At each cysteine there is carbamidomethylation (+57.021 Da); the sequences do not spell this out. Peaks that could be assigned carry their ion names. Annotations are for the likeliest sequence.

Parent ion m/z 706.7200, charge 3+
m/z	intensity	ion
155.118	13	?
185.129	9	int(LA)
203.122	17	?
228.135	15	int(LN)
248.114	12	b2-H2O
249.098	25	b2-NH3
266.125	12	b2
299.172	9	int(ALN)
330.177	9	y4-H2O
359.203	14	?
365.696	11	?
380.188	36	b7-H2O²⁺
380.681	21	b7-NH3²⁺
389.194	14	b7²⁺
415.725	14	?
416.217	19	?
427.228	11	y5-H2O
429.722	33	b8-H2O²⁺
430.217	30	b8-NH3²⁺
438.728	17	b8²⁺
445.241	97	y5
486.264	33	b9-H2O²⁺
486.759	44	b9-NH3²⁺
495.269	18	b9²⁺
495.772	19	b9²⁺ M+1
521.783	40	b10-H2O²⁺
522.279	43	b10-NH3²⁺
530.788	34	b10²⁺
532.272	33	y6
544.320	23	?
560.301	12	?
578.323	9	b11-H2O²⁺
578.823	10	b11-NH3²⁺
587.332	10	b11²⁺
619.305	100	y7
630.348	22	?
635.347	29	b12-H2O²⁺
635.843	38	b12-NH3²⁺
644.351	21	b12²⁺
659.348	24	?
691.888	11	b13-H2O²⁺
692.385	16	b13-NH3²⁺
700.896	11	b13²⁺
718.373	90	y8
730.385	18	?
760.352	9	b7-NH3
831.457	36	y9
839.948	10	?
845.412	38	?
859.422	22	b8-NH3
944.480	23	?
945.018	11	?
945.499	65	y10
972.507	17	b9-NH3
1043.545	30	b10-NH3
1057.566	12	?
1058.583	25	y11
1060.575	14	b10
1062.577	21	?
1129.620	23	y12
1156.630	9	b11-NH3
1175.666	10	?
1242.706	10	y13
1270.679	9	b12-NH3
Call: QHFVAHGVLALNLVSSPGSGK (prob. 99%)
Modified residues: none | Chemical formula: C95H152N28O27 | Mass error: -0.0 ppm | Matched intensity: 80% | Bond coverage: 11 of 20 | Protein: Hydrogenase maturation factor HypB (hypB, P31902) | Taxon: Cupriavidus necator | Residues whose order the peaks leave open: Q1-H2, F3-G7, P17-K21

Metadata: Organism of origin: Cupriavidus necator H16. Conditions of this sample: strain: H16 (DSM 428); genome: GCA_000009285.2; material: whole cells; setting: chemostat steady state; medium: minimal medium, ammonium limitation (fructose carbon source); dilution rate: 0.25 per hour. Proteolysis: trypsin. Instrument and fragmentation method: Q Exactive HF, HCD.